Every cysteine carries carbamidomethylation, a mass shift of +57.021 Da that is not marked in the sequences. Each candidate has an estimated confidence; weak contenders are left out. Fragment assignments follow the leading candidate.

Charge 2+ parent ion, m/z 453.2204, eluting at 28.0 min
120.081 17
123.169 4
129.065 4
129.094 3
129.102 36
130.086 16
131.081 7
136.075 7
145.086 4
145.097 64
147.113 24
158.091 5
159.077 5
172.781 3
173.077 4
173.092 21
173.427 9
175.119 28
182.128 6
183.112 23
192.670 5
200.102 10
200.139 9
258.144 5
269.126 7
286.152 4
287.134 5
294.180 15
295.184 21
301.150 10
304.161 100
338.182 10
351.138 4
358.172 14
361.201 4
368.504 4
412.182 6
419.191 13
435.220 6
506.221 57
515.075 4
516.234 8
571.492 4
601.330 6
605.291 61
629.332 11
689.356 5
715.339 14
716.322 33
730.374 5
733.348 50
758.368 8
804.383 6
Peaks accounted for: y1 +R = 175.119 | y2 +E = 304.161 | y3 +D = 419.191 | y4 +S = 506.221 | y5 +V = 605.291 | y6 +Q = 733.348 | y7 +A = 804.383 | b2 +TA = 173.092 | b3 +Q = 301.150 | y1-17 = 158.091 | y2-18 = 286.152 | y2-17 = 287.134 | y6-18 = 715.339 | y6-17 = 716.322 | y6-18^2 = 358.172 | a2 = 145.097 | internal AQ = 200.102
Peptide call: TAQVSDER 99%
PTMs: none | Formula: C35H60N12O16 | Explained intensity: 61% | Cleavages seen: 7 of 7 | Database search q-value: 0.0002 | Protein match: Replication factor C subunit 1 (RFC1, P35251) | Location: 272-279 | Measured neutral mass: 904.426 Da

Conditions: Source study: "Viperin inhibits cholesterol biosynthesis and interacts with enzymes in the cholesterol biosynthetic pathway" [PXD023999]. Sampled organism(s): Homo sapiens. The study asks how the antiviral protein viperin affects cholesterol biosynthesis and which proteins it binds. FLAG-tagged viperin or empty vector was expressed in HEK293T cells, and anti-FLAG immunoprecipitates were analysed by label-free proteomics in triplicate to define the viperin interactome. Experimental condition: strain: HEK293T; material: cells; genotype: 3x-FLAG-viperin overexpression; treatment: anti-FLAG pull-down; extract: anti-FLAG immunoprecipitation. Cleaved with trypsin. MS2 spectra: HCD, acquired on Orbitrap Fusion.